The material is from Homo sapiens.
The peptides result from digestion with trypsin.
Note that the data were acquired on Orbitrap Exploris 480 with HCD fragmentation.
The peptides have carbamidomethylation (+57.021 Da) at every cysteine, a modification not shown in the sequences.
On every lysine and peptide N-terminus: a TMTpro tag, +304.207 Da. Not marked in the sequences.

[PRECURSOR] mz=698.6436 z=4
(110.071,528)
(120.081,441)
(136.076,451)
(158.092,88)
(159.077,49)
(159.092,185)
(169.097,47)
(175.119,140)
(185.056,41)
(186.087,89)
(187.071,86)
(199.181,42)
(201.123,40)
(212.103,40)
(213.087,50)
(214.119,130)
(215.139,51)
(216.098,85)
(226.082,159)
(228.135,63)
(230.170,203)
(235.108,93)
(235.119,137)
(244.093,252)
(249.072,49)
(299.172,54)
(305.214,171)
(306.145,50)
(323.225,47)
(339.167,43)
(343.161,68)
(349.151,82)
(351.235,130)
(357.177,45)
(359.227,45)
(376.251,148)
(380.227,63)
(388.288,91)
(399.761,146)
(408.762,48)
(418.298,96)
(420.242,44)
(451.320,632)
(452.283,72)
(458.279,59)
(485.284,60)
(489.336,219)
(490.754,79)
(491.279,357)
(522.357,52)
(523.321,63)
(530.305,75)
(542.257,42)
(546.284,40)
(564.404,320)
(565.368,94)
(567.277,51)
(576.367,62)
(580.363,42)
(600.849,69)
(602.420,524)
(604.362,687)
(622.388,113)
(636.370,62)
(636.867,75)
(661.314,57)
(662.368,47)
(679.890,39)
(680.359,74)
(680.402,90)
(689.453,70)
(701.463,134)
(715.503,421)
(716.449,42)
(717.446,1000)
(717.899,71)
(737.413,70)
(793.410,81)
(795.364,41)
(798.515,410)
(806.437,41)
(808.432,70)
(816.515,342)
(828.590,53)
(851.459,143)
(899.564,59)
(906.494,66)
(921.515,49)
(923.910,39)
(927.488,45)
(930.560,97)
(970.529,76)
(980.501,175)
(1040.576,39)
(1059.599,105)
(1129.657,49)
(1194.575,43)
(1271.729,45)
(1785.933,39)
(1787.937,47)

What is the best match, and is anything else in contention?
ADLLVNEINAYAATETPHLK
Chance of being right: 99%
Runners-up: -

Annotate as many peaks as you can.
110.07 [imm H], 136.08 [imm Y], 158.09 [internal NA-CO], 186.09 [internal NA], 214.12 [internal VN], 216.10 [internal NE-CO], 226.08 [internal NE-H2O], 228.14 [internal IN], 235.11 [internal AY], 235.12 [internal PH], 244.09 [internal NE], 299.17 [internal INA], 305.21 [whole tag], 306.15 [internal AYA], 339.17 [internal NEI-H2O], 343.16 [internal VNE], 349.15 [internal NAY], 351.24 [y3++], 357.18 [internal NEI], 376.25 [b1], 399.76 [y4++], 451.32 [y1], 491.28 [b2], 564.40 [y2], 576.37 [a3], 600.85 [y8++], 604.36 [b3], 636.37 [y9++], 636.87 [y9++ iso1], 689.45 [a4], 701.46 [y3], 717.45 [b4], 717.90 [y10++], 798.52 [y4], 816.52 [b5], 899.56 [y5], 930.56 [b6], 1059.60 [b7], 1129.66 [y7], 1271.73 [y9]

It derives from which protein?
CBY1-interacting BAR domain-containing protein 1 (CIBAR1, A1XBS5), residues 48 to 67.